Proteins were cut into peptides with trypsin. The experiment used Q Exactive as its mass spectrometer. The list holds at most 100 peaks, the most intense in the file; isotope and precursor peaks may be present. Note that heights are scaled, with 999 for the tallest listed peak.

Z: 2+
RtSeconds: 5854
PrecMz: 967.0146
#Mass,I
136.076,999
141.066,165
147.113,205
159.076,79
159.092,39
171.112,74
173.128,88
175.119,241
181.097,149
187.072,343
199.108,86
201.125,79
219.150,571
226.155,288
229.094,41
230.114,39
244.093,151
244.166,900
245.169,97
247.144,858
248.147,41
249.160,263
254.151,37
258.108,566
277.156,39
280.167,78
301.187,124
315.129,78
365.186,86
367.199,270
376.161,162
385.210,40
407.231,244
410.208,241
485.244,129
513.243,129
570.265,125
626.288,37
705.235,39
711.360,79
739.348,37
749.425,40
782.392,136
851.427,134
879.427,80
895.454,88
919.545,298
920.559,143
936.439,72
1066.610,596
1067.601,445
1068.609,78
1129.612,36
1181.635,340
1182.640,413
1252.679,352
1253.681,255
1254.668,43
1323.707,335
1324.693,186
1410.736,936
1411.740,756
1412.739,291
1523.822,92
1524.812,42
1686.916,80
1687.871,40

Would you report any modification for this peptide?
No.

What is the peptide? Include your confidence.
1. FVYISAADFGLANYLLR [near certain]

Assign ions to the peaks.
175.119: y(1) | 749.425: y(6) | 919.545: y(8) | 1066.610: y(9) | 1181.635: y(10) | 1252.679: y(11) | 1323.707: y(12) | 1410.736: y(13) | 1523.822: y(14) | 247.144: b(2) | 410.208: b(3) | 219.150: a(2) | 141.066: int(SA-H2O) | 159.076: int(SA) | 171.112: int(GL) | 173.128: int(IS-CO) | 187.072: int(AD) | 201.125: int(IS) | 230.114: int(SAA) | 249.160: int(YI-CO) | 258.108: int(AAD) | 277.156: int(YI) | 136.076: immonium Y | 248.147: b(2) isotope | 1182.640: y(10) isotope | 1253.681: y(11) isotope | 1411.740: y(13) isotope | 1412.739: y(13) 2nd isotope

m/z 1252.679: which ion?
mz=1252.679; ion=y(11); description=the last 11 residues (ADFGLANYLLR), charge 1+